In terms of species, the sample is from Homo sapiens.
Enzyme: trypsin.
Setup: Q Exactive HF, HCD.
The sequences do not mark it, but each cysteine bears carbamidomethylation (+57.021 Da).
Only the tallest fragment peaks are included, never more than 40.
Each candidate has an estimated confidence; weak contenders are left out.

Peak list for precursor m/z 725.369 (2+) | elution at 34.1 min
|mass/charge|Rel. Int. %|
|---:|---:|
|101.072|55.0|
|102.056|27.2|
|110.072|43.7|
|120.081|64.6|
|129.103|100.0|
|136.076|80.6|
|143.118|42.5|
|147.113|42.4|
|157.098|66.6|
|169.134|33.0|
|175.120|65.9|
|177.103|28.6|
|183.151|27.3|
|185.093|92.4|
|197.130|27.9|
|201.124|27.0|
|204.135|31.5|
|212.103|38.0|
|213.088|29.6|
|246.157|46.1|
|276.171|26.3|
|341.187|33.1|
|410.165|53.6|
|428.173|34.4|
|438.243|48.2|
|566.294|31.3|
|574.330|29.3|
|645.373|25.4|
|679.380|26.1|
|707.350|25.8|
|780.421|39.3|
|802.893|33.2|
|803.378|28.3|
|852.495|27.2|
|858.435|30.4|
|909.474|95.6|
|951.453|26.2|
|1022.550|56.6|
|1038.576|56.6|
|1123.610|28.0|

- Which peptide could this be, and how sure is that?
  DPNTIETLQSFGK
Estimated probability: 0.99

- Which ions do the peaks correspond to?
  immonium Q 101.072
immonium E 102.056
immonium F 120.081
y1-H2O 129.103
y1 147.113
a2 185.093
y2 204.135
b2 213.088
b4-H2O 410.165
b4 428.173
y4 438.243
y5 566.294
y6 679.380
y7 780.421
y8 909.474
y9 1022.550
y10 1123.610

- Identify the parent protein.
  Presequence protease, mitochondrial (PITRM1, Q5JRX3), residues 925 to 937.

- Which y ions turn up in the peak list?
  y1, y2, y4, y5, y6, y7, y8, y9 and y10.